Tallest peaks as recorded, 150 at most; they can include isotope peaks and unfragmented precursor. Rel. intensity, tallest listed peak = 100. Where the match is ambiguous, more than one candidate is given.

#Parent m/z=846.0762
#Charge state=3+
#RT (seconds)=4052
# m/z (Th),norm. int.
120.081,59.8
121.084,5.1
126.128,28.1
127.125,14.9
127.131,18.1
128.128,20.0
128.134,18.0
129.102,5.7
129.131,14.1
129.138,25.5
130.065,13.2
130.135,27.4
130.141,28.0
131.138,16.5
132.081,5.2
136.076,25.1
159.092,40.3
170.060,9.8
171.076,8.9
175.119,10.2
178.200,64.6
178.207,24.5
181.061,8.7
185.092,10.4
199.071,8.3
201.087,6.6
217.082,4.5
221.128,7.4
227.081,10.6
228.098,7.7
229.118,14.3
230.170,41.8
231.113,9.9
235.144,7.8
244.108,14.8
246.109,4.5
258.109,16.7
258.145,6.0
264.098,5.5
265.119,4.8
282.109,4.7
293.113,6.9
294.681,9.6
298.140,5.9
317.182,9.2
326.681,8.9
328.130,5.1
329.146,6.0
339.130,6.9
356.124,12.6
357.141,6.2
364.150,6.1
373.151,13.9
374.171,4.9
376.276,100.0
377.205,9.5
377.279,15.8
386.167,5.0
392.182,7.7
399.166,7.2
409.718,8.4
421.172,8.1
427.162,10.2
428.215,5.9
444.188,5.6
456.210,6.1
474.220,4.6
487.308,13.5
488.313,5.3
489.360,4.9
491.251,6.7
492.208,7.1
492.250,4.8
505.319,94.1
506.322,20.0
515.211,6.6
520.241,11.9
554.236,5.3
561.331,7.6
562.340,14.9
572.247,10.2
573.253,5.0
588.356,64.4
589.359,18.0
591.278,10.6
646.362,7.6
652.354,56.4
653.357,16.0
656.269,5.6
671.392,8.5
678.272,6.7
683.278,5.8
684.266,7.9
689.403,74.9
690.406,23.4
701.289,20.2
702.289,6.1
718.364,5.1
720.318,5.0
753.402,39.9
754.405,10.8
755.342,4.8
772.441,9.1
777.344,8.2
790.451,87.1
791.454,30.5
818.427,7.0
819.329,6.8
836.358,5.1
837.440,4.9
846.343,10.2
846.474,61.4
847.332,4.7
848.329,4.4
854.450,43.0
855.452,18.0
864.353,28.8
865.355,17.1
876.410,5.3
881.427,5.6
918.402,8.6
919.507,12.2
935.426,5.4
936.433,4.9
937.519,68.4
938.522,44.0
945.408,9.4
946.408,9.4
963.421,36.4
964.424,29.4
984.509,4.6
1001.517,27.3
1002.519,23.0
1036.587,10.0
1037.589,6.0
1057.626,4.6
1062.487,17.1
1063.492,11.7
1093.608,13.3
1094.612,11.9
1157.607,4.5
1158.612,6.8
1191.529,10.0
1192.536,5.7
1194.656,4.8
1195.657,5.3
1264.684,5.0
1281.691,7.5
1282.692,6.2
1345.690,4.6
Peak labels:
y1 +K(tmt) 376.276
y2 +E 505.319
y3 +M(ox) 652.354
y3^2 326.681
y4 +T 753.402
y4^2 377.205
y5 +T 854.450
y6 +F 1001.517
y8 +GV 1157.607
y10 +ST 1345.690
b2 +WG 244.108
b3 +E 373.151
b4 +A 444.188
b6 +GA 572.247
b7 +E 701.289
b8 +Y 864.353
b9 +V 963.421
b10 +V 1062.487
b11 +E 1191.529
y2-H2O 487.308
y3-CH4SO 588.356
y3-CH4SO^2 294.681
y4-CH4SO 689.403
y5-CH4SO 790.451
y6-CH4SO 937.519
y7-CH4SO 1036.587
y8-CH4SO 1093.608
y9-CH4SO 1194.656
y10-CH4SO 1281.691
b6-H2O 554.236
b7-H2O 683.278
b9-H2O 945.408
a8 836.358
a9 935.426
int ES-H2O 199.071
int EA 201.087
int ES 217.082
int STG-H2O 228.098
int VE 229.118
int STG 246.109
int GEA 258.109
int TGV 258.145
int EY-CO 265.119
int EY 293.113
int EAGA 329.146
int AEY 364.150
int EYV-H2O 374.171
int EYV 392.182
int GAEY 421.172
int EYVV 491.251
immonium F 120.081
immonium Y 136.076
immonium W 159.092
whole tag 230.170
reporter ion 126.128
reporter ion 127.125
reporter ion 127.131
reporter ion 128.128
reporter ion 128.134
reporter ion 129.131
reporter ion 129.138
reporter ion 130.135
reporter ion 130.141
reporter ion 131.138
immonium F iso1 121.084
y1 iso1 377.279
y2-H2O iso1 488.313
y2 iso1 506.322
b6 iso1 573.253
y3-CH4SO iso1 589.359
y3 iso1 653.357
y4-CH4SO iso1 690.406
b7 iso1 702.289
y4 iso1 754.405
y5-CH4SO iso1 791.454
y5 iso1 855.452
b8 iso1 865.355
a9 iso1 936.433
y6-CH4SO iso1 938.522
b9-H2O iso1 946.408
b9 iso1 964.424
y6 iso1 1002.519
y7-CH4SO iso1 1037.589
b10 iso1 1063.492
y8-CH4SO iso1 1094.612
b11 iso1 1192.536
y9-CH4SO iso1 1195.657
y10-CH4SO iso1 1282.692
Call: WGEAGAEYVVESTGVFTTM(ox)EK(tmt) - 99%
Modifications: oxidation on M19 and a TMT 6/10/11-plex tag on K21; Formula: C110[13C]4H171N24[15N]O38S; Theoretical neutral mass: 2535.2042 Da; Precursor mass error: +1.0 ppm; Matched intensity: 75%; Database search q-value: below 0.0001; Precursor neutral mass: 2535.207 Da; Order not shown by the fragments: W1-G2, G5-A6, S12-T13, G14-V15

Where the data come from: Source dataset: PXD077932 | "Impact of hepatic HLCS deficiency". The material is from Mus musculus. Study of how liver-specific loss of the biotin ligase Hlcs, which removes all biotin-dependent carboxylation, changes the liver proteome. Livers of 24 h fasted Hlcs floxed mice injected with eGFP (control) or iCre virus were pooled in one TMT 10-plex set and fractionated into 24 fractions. Sample details: run type: fraction series; material: liver; genotype: Hlcs floxed; time: 24 h fasted; tmt mix: eGFP-injected control and iCre-injected Hlcs liver knockout; fraction: 21. Enzyme used for proteolysis: trypsin. The fragmentation method was HCD, and the measurements were made on Orbitrap Fusion Lumos.